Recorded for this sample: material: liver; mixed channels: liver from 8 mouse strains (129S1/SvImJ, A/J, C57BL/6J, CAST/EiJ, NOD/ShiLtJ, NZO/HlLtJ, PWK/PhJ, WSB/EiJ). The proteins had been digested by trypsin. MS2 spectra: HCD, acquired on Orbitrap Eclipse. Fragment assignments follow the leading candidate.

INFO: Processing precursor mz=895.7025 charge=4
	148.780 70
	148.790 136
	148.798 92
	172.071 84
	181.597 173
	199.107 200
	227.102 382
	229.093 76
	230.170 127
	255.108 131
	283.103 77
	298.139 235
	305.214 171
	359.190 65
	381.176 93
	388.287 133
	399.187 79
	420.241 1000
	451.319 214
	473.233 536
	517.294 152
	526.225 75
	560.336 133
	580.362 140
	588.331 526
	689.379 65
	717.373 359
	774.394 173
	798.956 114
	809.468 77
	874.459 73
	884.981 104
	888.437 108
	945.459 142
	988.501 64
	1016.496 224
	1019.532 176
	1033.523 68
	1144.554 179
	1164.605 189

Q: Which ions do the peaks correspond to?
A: 451.319 y1 +K(tmtpro), 580.362 y2 +E, 809.468 y4 +TQ, 1164.605 y7 +PEE, 798.956 y8++ +K(tmtpro), 884.981 y10++ +GD, 1019.532 y13++ +PGD, 420.241 b1 +(tmtpro)-D, 517.294 b2 +P, 588.331 b3 +A, 717.373 b4 +E, 774.394 b5 +G, 888.437 b6 +N, 945.459 b7 +G, 1016.496 b8 +A, 1144.554 b9 +Q, 560.336 a3, 689.379 a4, 988.501 a8, 172.071 int GN, 199.107 int TP, 227.102 int PE, 229.093 int GNG, 298.139 int PAE, 399.187 int PEAT, 526.225 int PAEGNG, 874.459 int PGDGDK(tmtpro), 305.214 intact tag

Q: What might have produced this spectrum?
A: (tmtpro)-DPAEGNGAQPEATPGDGDK(tmtpro)PEETQEK(tmtpro)
Probability correct: 0.99

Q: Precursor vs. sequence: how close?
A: Referenced to the computed m/z of 895.7021, the error is +0.4 ppm.

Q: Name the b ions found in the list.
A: b1, b2, b3, b4, b5, b6, b7, b8 and b9.

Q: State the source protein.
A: Neutral alpha-glucosidase AB (Ganab, Q8BHN3), residues 192 to 217.